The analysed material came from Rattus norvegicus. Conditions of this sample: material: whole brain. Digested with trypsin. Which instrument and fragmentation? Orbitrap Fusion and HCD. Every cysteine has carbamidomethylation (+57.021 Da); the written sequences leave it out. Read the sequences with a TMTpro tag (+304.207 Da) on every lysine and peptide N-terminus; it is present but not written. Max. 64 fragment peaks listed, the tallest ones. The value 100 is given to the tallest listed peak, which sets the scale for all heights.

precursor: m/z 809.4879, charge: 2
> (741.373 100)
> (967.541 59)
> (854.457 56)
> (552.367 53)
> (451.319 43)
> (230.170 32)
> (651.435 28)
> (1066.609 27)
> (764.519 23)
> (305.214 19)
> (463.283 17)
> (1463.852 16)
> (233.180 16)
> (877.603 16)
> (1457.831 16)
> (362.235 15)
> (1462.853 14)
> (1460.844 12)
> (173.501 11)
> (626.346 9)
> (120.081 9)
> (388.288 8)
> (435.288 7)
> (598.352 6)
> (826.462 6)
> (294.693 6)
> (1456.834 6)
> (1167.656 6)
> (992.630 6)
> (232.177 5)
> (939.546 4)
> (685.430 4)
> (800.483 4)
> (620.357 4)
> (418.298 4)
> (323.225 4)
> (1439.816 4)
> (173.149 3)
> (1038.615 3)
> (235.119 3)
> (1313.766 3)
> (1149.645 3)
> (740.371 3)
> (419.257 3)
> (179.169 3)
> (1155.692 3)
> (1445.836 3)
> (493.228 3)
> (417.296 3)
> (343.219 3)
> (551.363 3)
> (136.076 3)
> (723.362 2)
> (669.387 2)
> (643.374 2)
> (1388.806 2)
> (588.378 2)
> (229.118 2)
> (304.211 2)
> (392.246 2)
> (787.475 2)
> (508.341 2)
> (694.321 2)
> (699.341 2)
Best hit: GTYDILVTK
Match confidence: 99%
Modifications: only the fixed ones; Molecular formula: C62[13C]14H126N12[15N]4O21; Precursor error: -1.4 ppm; Share of listed intensity explained: 71%; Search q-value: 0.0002; Source protein: cAMP-dependent protein kinase type II-alpha regulatory subunit (Prkar2a, P12368); Residues: 179-187; Species: Rattus norvegicus; Precursor neutral mass: 1616.961 Da
Marked peaks:
* 741.373 = b4
* 967.541 = b6
* 854.457 = b5
* 552.367 = y2
* 451.319 = y1
* 651.435 = y3
* 1066.609 = b7
* 764.519 = y4
* 305.214 = intact tag
* 463.283 = b2
* 877.603 = y5
* 362.235 = b1
* 626.346 = b3
* 435.288 = a2
* 598.352 = a3
* 826.462 = a5
* 1167.656 = b8
* 992.630 = y6
* 939.546 = a6
* 800.483 = p-H2O++
* 620.357 = y8-NH3++
* 1038.615 = a7
* 1149.645 = b8-H2O
* 1155.692 = y7
* 493.228 = internal TYDI
* 136.076 = immonium Y
* 723.362 = b4-H2O
* 229.118 = internal DI